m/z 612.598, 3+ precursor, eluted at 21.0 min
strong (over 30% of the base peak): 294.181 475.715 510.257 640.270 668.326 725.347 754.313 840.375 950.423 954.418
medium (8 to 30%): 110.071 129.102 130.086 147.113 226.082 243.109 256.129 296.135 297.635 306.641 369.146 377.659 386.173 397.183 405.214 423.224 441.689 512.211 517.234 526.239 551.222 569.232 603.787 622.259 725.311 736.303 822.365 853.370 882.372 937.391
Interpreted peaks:
147.11 y1 +K
294.18 y2 +F
423.22 y3 +E
510.26 y4 +S
668.33 y6 +GT
725.35 y7 +G
840.38 y8 +D
954.42 y9 +N
296.14 b3 +GTH
397.18 b4 +T
512.21 b5 +D
569.23 b6 +G
640.27 b7 +A
754.31 b8 +N
377.66 b8²⁺
882.37 b9 +Q
441.69 b9²⁺
129.10 y1-H2O
130.09 y1-NH3
405.21 y3-H2O
822.37 y8-H2O
937.39 y9-NH3
551.22 b6-H2O
622.26 b7-H2O
736.30 b8-H2O
369.15 b8-NH3²⁺
243.11 int(NQ)
110.07 H immonium
Matches:
* GTHTDGANQNDGGTSEFK, probability 0.99
PTMs: none | Elemental formula: C73H110N24O32 | Theoretical neutral mass: 1834.7718 Da | Backbone bonds with an ion: 14 of 17 | Source protein: Flagellar Assembly Protein A N-terminal region domain-containing protein (SMUL_1476, A0AA86ALC4) | Order not shown by the fragments: G1-H3, G13-T14

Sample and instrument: The study covers Sulfurospirillum multivorans and Sulfurospirillum cavolei NBRC 109482. Cells lysed by bead mill; crude extract run briefly into SDS gel, band excised, reduced, alkylated, trypsin digested, ZipTip desalted; nano-LC C18 90 min gradient, Orbitrap Fusion DDA with HCD. Conditions of this sample: material: cells; extract: crude extract, short SDS gel cleanup. Protease for the digest: trypsin. Acquisition details: instrument Orbitrap Fusion, fragmentation HCD.